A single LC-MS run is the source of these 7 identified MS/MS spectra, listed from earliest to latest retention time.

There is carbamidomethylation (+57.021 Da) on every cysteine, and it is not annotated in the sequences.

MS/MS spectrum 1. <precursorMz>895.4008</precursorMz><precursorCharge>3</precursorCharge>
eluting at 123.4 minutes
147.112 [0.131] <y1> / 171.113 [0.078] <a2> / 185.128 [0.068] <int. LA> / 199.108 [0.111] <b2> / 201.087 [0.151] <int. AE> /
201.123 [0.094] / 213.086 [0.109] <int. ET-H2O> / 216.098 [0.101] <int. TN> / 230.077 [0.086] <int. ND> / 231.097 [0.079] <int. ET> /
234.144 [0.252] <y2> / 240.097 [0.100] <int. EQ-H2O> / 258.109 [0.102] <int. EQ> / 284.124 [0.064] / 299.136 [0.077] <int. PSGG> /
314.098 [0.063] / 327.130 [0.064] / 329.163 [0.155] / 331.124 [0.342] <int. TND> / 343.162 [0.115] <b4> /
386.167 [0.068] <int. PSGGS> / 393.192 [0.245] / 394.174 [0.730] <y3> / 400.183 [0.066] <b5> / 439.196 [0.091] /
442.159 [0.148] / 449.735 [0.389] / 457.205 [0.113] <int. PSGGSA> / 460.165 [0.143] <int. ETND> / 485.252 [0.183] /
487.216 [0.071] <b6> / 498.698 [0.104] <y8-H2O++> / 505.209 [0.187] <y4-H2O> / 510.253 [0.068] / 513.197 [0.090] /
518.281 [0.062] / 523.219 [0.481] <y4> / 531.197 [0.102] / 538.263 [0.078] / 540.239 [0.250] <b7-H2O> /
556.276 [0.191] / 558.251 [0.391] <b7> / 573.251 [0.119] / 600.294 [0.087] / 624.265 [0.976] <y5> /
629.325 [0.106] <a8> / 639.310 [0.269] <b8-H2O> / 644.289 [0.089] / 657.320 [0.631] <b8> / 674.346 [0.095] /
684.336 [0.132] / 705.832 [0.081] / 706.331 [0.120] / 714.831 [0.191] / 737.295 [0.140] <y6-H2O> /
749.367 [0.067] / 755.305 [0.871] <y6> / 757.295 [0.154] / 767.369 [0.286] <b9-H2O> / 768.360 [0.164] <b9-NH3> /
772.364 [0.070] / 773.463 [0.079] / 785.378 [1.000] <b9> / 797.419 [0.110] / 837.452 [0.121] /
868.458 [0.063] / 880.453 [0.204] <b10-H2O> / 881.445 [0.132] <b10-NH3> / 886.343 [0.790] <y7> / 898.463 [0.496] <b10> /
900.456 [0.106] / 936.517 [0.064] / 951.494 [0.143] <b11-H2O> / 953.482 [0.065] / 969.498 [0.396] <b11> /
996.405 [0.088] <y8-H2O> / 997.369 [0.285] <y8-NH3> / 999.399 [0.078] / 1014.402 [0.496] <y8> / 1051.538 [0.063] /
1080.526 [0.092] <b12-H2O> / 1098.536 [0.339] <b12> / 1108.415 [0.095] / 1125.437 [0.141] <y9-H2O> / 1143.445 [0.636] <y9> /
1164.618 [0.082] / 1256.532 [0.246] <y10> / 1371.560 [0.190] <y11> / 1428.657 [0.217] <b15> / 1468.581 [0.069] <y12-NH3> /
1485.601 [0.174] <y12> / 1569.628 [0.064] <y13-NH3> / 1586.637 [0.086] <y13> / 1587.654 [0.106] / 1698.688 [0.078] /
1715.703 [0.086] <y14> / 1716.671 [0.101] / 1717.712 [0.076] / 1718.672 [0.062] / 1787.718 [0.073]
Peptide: TPSGGSAVQLAETNDLEQMMTECSK
Confidence: 0.90
Could also be: PTSGGSAVQLAETNDLEQMMTECSK, probability 0.05
Matched intensity: 75%; Backbone bonds with an ion: 22 of 24; Neutral mass: 2683.181 Da

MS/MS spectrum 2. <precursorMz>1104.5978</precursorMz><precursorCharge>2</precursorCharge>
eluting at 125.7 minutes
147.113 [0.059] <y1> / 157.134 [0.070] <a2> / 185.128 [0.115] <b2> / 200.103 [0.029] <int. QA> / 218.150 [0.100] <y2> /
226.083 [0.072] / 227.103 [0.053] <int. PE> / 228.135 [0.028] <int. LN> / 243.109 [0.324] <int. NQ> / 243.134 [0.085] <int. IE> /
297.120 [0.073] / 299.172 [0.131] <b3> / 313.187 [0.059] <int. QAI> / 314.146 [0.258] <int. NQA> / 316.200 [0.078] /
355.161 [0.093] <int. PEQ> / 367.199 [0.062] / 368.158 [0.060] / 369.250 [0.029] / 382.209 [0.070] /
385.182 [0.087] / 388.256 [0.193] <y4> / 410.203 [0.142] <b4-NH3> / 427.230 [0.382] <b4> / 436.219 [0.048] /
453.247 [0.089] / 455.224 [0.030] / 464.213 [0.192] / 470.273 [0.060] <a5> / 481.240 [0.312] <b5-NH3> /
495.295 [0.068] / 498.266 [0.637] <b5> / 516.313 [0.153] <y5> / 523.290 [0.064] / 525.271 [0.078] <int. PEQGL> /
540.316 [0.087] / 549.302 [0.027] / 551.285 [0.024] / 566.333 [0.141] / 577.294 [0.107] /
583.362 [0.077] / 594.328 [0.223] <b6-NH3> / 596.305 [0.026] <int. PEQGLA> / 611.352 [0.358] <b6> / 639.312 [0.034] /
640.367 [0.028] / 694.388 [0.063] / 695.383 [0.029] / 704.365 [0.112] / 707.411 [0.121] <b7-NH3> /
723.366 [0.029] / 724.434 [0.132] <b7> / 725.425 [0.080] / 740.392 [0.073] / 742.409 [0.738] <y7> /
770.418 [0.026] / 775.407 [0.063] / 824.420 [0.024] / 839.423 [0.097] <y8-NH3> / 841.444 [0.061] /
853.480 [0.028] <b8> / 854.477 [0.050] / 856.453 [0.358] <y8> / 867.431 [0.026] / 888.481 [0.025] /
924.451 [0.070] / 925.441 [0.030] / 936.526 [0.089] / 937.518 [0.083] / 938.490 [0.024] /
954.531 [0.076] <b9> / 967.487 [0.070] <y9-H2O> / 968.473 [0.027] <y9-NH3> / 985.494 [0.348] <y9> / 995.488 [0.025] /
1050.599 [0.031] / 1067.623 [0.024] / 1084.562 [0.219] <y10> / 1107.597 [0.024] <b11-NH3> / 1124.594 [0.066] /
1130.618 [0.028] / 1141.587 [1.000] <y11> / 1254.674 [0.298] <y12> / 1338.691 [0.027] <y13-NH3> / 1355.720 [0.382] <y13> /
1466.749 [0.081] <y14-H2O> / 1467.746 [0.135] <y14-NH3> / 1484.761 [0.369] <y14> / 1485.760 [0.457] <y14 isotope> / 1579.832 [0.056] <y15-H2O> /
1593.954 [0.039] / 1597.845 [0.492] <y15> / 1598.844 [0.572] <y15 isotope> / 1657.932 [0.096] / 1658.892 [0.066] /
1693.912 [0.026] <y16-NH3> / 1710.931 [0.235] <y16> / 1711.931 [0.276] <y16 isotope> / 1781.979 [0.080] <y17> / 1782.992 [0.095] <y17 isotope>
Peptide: ALNQAIIETLGVENPEQGLAK
Confidence: 0.99
Could also be: none found
Matched intensity: 79%; Backbone bonds with an ion: 17 of 20; Neutral mass: 2207.181 Da

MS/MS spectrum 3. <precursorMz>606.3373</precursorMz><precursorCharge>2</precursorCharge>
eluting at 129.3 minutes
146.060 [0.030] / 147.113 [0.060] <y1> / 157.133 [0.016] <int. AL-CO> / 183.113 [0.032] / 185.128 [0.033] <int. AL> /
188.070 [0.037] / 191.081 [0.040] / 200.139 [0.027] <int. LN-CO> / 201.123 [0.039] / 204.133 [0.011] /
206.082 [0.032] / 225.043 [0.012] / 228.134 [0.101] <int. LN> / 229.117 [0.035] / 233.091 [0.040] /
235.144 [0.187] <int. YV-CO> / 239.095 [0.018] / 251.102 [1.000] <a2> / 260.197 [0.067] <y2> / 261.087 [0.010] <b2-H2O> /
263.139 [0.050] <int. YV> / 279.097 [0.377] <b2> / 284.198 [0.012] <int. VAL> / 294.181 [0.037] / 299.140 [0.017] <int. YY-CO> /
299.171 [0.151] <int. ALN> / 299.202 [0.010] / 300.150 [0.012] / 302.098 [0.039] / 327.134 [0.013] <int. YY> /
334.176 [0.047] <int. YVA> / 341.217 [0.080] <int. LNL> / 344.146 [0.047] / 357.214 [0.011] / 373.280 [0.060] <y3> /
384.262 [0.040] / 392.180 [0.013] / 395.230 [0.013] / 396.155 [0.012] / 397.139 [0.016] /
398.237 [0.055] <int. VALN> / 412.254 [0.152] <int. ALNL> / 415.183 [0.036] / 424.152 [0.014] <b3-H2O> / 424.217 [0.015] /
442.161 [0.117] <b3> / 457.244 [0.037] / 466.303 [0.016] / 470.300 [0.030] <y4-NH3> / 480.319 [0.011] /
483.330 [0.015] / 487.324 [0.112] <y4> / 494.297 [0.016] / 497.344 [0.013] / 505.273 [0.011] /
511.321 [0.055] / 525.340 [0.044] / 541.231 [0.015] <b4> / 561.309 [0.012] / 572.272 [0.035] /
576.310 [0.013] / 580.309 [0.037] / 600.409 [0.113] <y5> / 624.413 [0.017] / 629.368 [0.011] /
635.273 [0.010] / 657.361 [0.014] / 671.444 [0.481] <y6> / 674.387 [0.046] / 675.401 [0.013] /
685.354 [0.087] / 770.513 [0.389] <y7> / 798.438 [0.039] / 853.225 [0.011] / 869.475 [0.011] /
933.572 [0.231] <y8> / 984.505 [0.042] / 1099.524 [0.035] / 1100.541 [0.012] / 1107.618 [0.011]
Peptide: DYYVALNLLK
Confidence: 0.99
Could also be: none found
Matched intensity: 76%; Backbone bonds with an ion: 8 of 9; Neutral mass: 1210.660 Da
Probable second peptide in the scan: LDDAIIDYFK [z=2] - 229.117 = b2 | 294.181 = y2 | 344.146 = b3 | 415.183 = b4 | 457.244 = y3 | 572.272 = y4 | 685.354 = y5 | 798.438 = y6 | 869.475 = y7 | 984.505 = y8 | 1099.524 = y9

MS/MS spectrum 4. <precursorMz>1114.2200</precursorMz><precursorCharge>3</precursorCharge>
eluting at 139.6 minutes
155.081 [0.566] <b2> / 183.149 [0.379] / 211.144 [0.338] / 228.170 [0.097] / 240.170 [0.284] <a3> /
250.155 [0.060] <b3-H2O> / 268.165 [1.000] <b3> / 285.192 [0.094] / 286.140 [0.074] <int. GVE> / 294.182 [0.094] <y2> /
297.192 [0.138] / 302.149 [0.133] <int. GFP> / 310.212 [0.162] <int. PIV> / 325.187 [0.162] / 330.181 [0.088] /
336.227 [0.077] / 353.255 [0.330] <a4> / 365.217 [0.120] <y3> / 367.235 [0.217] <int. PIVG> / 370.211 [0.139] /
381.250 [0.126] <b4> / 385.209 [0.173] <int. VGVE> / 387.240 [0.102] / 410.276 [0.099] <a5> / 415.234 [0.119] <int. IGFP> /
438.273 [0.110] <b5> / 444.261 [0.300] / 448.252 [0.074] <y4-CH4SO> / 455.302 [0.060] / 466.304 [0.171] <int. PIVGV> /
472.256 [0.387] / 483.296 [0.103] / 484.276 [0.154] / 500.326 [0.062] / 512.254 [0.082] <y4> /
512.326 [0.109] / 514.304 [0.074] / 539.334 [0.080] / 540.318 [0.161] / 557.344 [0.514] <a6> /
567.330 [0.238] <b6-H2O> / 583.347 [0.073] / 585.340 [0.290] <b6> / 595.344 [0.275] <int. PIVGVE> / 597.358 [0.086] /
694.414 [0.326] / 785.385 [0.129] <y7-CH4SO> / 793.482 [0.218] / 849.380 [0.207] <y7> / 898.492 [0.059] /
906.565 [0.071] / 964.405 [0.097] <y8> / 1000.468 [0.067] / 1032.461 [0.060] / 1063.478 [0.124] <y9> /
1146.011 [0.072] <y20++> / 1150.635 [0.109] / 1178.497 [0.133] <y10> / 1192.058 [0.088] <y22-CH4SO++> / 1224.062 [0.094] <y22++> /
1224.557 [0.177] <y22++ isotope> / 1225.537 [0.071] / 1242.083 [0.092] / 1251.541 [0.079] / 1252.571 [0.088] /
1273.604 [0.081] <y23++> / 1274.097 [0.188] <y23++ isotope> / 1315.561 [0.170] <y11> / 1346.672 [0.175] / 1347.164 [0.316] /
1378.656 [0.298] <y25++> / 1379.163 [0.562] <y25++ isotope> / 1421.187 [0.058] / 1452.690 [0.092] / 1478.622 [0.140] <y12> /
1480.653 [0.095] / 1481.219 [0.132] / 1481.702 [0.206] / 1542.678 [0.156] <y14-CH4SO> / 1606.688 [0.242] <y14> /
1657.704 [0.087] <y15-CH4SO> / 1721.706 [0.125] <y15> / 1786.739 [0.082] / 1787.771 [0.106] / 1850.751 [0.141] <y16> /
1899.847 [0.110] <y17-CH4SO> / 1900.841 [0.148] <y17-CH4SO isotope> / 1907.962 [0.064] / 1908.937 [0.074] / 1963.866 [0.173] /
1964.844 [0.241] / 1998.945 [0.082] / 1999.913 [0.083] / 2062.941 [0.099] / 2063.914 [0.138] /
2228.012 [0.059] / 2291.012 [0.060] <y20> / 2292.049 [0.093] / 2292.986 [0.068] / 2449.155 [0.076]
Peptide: GPLIGFPIVGVEVVLEDGAYHDVDSSYM[Oxidation]AFK
Confidence: 0.99
Could also be: none found
Matched intensity: 56%; Backbone bonds with an ion: 20 of 30; Neutral mass: 3339.638 Da

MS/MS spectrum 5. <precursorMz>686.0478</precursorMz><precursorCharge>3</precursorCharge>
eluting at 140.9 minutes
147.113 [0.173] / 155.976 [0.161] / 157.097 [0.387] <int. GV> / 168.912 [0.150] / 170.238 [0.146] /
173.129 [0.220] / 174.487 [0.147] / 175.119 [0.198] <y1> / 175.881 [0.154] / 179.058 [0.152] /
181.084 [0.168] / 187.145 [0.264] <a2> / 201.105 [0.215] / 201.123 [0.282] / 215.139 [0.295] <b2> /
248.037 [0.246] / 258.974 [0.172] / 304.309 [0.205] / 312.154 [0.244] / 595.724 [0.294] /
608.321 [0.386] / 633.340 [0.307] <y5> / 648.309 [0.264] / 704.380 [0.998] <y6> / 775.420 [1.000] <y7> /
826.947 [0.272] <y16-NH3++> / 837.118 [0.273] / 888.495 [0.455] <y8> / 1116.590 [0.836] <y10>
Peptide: TLATLLNGGVPMLAAMDIVR
Confidence: 0.90
Could also be: none found
Matched intensity: 55%; Backbone bonds with an ion: 7 of 19; Neutral mass: 2055.122 Da

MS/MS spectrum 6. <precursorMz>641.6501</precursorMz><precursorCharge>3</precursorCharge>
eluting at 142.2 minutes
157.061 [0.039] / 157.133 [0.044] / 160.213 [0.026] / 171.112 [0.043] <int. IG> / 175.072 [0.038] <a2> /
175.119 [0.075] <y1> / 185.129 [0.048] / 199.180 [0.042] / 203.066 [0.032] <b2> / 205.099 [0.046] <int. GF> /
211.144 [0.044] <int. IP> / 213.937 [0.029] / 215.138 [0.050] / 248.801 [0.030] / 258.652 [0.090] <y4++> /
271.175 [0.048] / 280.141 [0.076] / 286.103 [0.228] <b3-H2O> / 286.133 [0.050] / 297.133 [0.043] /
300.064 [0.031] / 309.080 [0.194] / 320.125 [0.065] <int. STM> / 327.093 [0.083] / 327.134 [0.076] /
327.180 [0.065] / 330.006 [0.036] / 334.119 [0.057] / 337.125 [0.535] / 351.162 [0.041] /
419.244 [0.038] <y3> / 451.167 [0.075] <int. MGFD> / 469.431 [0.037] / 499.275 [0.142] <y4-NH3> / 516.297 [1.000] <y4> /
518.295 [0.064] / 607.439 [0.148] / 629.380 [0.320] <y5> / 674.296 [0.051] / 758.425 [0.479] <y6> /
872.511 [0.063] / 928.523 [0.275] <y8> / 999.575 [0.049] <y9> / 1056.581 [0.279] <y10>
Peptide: DSTMGFDIGAGLEIPLMR
Confidence: 0.99
Could also be: none found
Matched intensity: 62%; Backbone bonds with an ion: 9 of 17; Neutral mass: 1921.928 Da

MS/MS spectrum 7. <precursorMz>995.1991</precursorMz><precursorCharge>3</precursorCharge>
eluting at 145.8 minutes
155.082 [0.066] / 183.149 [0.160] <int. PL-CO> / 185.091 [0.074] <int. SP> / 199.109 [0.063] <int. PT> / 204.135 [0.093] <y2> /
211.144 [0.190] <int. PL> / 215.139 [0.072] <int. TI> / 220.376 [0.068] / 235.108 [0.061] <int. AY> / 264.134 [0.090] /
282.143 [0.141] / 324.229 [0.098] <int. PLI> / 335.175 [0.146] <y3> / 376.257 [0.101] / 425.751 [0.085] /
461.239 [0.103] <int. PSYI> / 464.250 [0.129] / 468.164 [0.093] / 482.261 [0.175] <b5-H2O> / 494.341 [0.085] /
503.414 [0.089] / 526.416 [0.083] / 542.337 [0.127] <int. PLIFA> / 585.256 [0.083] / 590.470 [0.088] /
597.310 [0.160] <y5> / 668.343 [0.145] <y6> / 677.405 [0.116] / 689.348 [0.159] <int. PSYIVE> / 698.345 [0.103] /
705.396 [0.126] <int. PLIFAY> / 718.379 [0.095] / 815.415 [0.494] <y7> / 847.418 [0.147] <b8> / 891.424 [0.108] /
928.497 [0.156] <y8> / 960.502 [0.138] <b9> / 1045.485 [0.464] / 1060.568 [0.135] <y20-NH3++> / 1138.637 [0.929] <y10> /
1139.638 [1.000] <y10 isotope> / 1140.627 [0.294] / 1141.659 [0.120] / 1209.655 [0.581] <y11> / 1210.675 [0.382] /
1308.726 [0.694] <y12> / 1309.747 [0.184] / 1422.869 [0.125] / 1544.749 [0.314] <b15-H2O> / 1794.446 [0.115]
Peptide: LSPTTPSYIVESDATIVAPLIFAYVMGK
Confidence: 0.90
Could also be: none found
Matched intensity: 66%; Backbone bonds with an ion: 11 of 27; Neutral mass: 2982.575 Da

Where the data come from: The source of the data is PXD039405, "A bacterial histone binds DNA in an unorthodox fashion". The study tests whether the histone-fold protein Bd0055 is an abundant chromatin component in the predatory bacterium Bdellovibrio bacteriovorus. Label-free proteomics was done on whole cell extracts of attack-phase cells and on sucrose-gradient fractions (soluble top fraction versus nucleoid fraction) to measure protein abundance and nucleoid enrichment. This deposit holds whole cell extract runs and top-fraction runs, each in duplicate. Sample details: organism: Bdellovibrio bacteriovorus; material: cells; extract: whole cell extract; method: Q Exactive, HCD, 120 min gradient. The proteins had been digested by trypsin. Fragmented using HCD.